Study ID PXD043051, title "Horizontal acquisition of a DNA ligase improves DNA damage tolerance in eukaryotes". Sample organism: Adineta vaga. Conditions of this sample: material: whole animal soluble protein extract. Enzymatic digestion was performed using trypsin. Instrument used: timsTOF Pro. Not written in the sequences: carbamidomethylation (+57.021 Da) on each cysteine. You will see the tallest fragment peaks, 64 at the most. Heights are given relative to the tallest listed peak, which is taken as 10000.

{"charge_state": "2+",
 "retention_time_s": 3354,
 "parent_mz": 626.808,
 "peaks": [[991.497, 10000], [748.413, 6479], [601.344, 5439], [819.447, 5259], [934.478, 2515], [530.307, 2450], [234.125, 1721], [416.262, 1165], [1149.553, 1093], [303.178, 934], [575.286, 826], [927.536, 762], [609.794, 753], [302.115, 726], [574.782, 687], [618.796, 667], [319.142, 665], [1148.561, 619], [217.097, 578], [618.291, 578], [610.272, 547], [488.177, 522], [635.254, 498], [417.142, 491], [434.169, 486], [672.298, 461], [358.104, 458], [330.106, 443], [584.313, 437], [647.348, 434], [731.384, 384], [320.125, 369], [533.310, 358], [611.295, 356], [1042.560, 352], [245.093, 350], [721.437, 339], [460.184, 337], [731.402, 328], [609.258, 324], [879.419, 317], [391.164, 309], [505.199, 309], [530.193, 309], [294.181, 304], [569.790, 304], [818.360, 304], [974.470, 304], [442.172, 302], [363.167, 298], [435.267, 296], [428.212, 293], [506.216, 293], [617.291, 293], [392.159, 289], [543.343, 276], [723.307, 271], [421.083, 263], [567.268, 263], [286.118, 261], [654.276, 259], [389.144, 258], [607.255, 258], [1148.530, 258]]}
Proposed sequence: NFGDAFANIGAR, probability 0.99
Mods: none
Chemical formula: C55H81N17O17
Monoisotopic mass: 1251.5996 Da
Share of listed intensity explained: 73%
Bond coverage: 9 of 11
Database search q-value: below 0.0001
Residues the ladder does not order: G10-R12
Identified fragments:
- y(3), 303.178
- y(4), 416.262
- y(5), 530.307
- y(6), 601.344
- y(7), 748.413
- y(8), 819.447
- y(9), 934.478
- y(10), 991.497
- y(11)(2+), 569.790
- b(3), 319.142
- b(4), 434.169
- b(7), 723.307
- y(6)-NH3, 584.313
- y(7)-NH3, 731.384
- y(10)-NH3, 974.470
- b(2)-NH3, 245.093
- b(3)-NH3, 302.115
- b(4)-NH3, 417.142
- b(5)-NH3, 488.177
- b(6)-NH3, 635.254
- a(2), 234.125
- prec-NH3(2+), 618.291
- internal FGD, 320.125
- internal FGDA, 391.164
- prec-NH3(2+) iso1, 618.796